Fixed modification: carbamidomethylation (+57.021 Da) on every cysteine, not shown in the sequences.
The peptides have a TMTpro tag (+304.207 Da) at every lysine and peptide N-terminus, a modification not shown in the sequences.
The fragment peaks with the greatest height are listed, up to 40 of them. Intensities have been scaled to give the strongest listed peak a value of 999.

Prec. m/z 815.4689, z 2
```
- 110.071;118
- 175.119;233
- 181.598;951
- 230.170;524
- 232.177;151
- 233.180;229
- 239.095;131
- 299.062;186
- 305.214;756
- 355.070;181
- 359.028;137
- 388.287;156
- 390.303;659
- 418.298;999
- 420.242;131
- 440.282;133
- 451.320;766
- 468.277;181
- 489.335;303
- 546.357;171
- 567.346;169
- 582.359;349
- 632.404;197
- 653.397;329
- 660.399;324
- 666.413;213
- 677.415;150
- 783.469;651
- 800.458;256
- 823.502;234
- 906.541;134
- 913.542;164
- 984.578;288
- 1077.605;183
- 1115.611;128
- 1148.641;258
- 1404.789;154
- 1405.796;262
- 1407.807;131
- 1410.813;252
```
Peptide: IAGNM(ox)GLAMK (prob. 99%)
Mods: oxidation on M5; Elemental formula: C58[13C]14H126N14[15N]4O19S2; Monoisotopic mass: 1628.9239 Da; Error: -0.4 ppm; Explained intensity: 59%; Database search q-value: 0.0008; From protein: Sterol carrier protein 2 (Scp2, P32020); Protein positions: 525-534; Species: Mus musculus; Neutral mass: 1628.923 Da; Order not shown by the fragments: G6-L7
Peak identities:
- 305.214: cleaved tag
- 390.303: a1
- 418.298: b1
- 451.320: y1
- 489.335: b2
- 546.357: b3
- 582.359: y2
- 632.404: a4
- 653.397: y3
- 660.399: b4
- 783.469: precursor-CH4SO^2+
- 800.458: b6-CH4SO
- 823.502: y5
- 906.541: y6-CH4SO
- 913.542: b7-CH4SO
- 984.578: b8-CH4SO
- 1077.605: y8-CH4SO
- 1148.641: y9-CH4SO

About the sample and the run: The sample is from Mus musculus. Mouse liver proteins digested with trypsin, peptides labelled with TMTpro 16-plex, pooled 1:1 across channels, C18 SPE; Orbitrap Eclipse LC-MS with hrMS2, SPS-MS3 or RTS-MS3 acquisition, with or without FAIMS. Experimental condition: material: liver; mixed channels: liver from 8 mouse strains (129S1/SvImJ, A/J, C57BL/6J, CAST/EiJ, NOD/ShiLtJ, NZO/HlLtJ, PWK/PhJ, WSB/EiJ). Enzyme used for proteolysis: trypsin. Fragmentation: HCD; instrument: Orbitrap Eclipse.